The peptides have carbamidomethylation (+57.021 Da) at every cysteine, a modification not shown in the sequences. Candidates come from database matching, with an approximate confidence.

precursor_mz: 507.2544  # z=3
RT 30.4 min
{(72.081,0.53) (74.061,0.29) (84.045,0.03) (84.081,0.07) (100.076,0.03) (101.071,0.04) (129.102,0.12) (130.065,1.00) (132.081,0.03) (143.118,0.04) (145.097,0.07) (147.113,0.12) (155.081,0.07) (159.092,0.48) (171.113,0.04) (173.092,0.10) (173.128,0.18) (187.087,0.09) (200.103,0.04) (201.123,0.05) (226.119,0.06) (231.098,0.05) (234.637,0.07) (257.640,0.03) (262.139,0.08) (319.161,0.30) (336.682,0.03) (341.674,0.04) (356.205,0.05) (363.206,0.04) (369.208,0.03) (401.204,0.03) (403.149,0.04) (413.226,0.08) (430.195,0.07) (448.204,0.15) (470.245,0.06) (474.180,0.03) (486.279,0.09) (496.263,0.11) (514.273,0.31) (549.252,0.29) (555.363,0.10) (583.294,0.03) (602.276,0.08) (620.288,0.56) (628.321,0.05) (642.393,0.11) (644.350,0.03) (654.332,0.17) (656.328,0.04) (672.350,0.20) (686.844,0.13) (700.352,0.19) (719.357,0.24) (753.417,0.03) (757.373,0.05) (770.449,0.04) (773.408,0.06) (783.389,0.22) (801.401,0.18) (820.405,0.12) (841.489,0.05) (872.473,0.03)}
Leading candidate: RAQGTWTVATEGDK
Assignment confidence: 99%
Lower-ranked matches: nothing close
Formula: C64H102N20O23; Calculated monoisotopic mass: 1518.7427 Da; Error: -0.9 ppm; Explained intensity: 69%; Cleavages seen: 11 of 13; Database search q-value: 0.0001; Measured neutral mass: 1518.741 Da; Residues whose order the peaks leave open: R1-Q3
Explained peaks:
y6: 620.288
imm(V): 72.081
imm(W): 159.092
b5: 514.273
y3: 319.161
y1²⁺: 74.061
y5: 549.252
y7: 719.357
b7-H2O: 783.389
b6: 700.352
b7: 801.401
internal TV-CO: 173.128
y4: 448.204
y8: 820.405
y1: 147.113
y1-H2O: 129.102
b5-H2O: 496.263
internal AT: 173.092
a5: 486.279
y2: 262.139
b4: 413.226
y6-H2O: 602.276
internal AT-CO: 145.097
internal AT-H2O: 155.081
y4-H2O: 430.195
imm(K-NH3): 84.081
a7: 773.408
internal TV: 201.123
b3: 356.205
internal TE: 231.098
internal VA: 171.113
internal AQ: 200.103
internal VA-CO: 143.118
imm(Q): 101.071
b6-H2O²⁺: 341.674
internal TEGD: 403.149
b5²⁺: 257.640
imm(E-H2O): 84.045
b7²⁺: 401.204

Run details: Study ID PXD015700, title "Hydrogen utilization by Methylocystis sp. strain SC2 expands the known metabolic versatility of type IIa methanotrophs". Taxonomy: Methylocystis hydrogenophila. The peptides come from proteins digested with trypsin. Instrument of acquisition: Q Exactive.